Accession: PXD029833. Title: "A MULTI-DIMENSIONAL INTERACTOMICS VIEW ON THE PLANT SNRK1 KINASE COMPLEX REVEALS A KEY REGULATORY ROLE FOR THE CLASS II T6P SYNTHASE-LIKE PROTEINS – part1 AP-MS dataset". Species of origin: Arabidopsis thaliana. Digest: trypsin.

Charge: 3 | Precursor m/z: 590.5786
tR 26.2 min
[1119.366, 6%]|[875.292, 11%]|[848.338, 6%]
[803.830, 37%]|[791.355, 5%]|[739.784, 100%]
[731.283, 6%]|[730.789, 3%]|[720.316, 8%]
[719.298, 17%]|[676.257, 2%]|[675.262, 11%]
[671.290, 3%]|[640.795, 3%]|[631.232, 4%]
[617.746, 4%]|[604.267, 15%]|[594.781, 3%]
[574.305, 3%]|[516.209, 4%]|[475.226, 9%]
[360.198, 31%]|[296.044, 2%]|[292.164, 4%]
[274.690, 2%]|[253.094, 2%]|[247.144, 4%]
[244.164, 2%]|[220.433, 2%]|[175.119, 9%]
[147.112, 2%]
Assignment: YKEDRDDEDEDGQR (confident)
PTMs: none
Chemical formula: C69H104N22O33
Matched intensity: 76%
Bonds covered: 10 of 13
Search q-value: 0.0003
Species: Arabidopsis thaliana
Ions assigned:
[1119.366, 6%] ?|[875.292, 11%] ?|[848.338, 6%] y7
[803.830, 37%] y13 2+|[791.355, 5%] ?|[739.784, 100%] y12 2+
[731.283, 6%] ?|[730.789, 3%] ?|[720.316, 8%] ?
[719.298, 17%] y6|[676.257, 2%] ?|[675.262, 11%] y11 2+
[671.290, 3%] ?|[640.795, 3%] ?|[631.232, 4%] ?
[617.746, 4%] y10 2+|[604.267, 15%] y5|[594.781, 3%] ?
[574.305, 3%] ?|[516.209, 4%] ?|[475.226, 9%] y4
[360.198, 31%] y3|[296.044, 2%] ?|[292.164, 4%] b2
[274.690, 2%] ?|[253.094, 2%] ?|[247.144, 4%] ?
[244.164, 2%] ?|[220.433, 2%] ?|[175.119, 9%] y1
[147.112, 2%] ?